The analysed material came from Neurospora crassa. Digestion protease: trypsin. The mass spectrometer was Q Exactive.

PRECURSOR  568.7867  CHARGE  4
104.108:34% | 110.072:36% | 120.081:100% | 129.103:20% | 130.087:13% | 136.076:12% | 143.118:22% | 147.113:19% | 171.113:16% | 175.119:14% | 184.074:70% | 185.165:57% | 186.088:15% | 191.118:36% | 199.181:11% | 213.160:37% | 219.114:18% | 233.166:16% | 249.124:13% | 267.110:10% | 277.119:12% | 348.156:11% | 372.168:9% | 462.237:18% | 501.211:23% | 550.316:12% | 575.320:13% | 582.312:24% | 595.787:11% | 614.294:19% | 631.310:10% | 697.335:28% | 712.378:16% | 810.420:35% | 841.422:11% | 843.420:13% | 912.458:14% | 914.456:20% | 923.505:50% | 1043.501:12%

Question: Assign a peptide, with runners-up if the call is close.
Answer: FSHELLGGAVAFEAMHLWEK
Conf.: 99%
Not ruled out: -

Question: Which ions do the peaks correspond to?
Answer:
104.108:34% n/a | 110.072:36% imm. H | 120.081:100% imm. F | 129.103:20% y1-H2O | 130.087:13% y1-NH3 | 136.076:12% n/a | 143.118:22% n/a | 147.113:19% y1 | 171.113:16% n/a | 175.119:14% n/a | 184.074:70% n/a | 185.165:57% n/a | 186.088:15% internal GGA | 191.118:36% n/a | 199.181:11% n/a | 213.160:37% n/a | 219.114:18% n/a | 233.166:16% n/a | 249.124:13% n/a | 267.110:10% n/a | 277.119:12% n/a | 348.156:11% internal AFE | 372.168:9% b3 | 462.237:18% y3 | 501.211:23% b4 | 550.316:12% n/a | 575.320:13% y4 | 582.312:24% n/a | 595.787:11% y9++ | 614.294:19% b5 | 631.310:10% y10++ | 697.335:28% n/a | 712.378:16% y5 | 810.420:35% n/a | 841.422:11% b8 | 843.420:13% y6 | 912.458:14% b9 | 914.456:20% y7 | 923.505:50% n/a | 1043.501:12% y8

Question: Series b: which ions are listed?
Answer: b3, b4, b5, b8 and b9.

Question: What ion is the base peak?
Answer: m/z 120.081 is due to imm. F, that is, the immonium ion of phenylalanine.

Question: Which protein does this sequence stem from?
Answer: CipC protein (NCU04197, Q1K7D6), residues 26 to 45.